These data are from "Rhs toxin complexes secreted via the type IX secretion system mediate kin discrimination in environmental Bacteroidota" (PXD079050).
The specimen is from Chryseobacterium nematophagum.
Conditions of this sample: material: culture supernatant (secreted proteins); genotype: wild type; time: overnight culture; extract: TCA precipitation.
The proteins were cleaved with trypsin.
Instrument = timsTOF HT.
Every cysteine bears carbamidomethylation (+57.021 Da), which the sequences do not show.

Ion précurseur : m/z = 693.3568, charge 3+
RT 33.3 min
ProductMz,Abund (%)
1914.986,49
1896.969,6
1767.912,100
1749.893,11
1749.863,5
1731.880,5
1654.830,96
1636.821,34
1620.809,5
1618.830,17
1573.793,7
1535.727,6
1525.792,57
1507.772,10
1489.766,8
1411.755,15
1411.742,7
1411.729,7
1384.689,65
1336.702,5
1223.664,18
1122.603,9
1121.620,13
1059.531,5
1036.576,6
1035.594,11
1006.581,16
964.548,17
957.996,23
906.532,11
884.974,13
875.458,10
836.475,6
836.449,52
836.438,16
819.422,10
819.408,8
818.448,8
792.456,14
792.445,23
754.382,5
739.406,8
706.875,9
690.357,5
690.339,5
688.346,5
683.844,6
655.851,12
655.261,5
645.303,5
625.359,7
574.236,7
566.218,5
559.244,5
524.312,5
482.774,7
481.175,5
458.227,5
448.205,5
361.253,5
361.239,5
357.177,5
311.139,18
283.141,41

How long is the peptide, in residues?
The peptide is 18 residues long.

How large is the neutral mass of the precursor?
The neutral mass is 2077.049 Da, from (m/z − 1.00728) × 3.

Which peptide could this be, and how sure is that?
YFIENTSTSAKPNTYTLK (confidence 99%)

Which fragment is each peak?
- y3 +TLK, 361.239
- y4 +Y, 524.312
- y5 +T, 625.359
- y6 +N, 739.406
- y7 +P, 836.449
- y8 +K, 964.548
- y8^2+, 482.774
- y9 +A, 1035.594
- y10 +S, 1122.603
- y11 +T, 1223.664
- y12^2+ +S, 655.851
- y13 +T, 1411.742
- y14 +N, 1525.792
- y15 +E, 1654.830
- y16 +I, 1767.912
- y17 +F, 1914.986
- y17^2+, 957.996
- b2 +YF, 311.139
- y7-H2O, 818.448
- y7-NH3, 819.422
- y14-H2O, 1507.772
- y14-H2O^2+, 754.382
- y15-H2O, 1636.821
- y15-NH3^2+, 819.408
- y16-H2O, 1749.893
- y16-H2O^2+, 875.458
- y17-H2O, 1896.969
- a2, 283.141
- internal IEN, 357.177
- internal IENT, 458.227

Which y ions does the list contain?
y3, y4, y5, y6, y7, y8, y9, y10, y11, y12, y13, y14, y15, y16 and y17.

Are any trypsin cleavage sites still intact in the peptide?
Missed sites: 0.

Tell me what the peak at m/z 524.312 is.
The ion observed at m/z 524.312 is y4. It represents the last 4 residues (YTLK), charge 1+.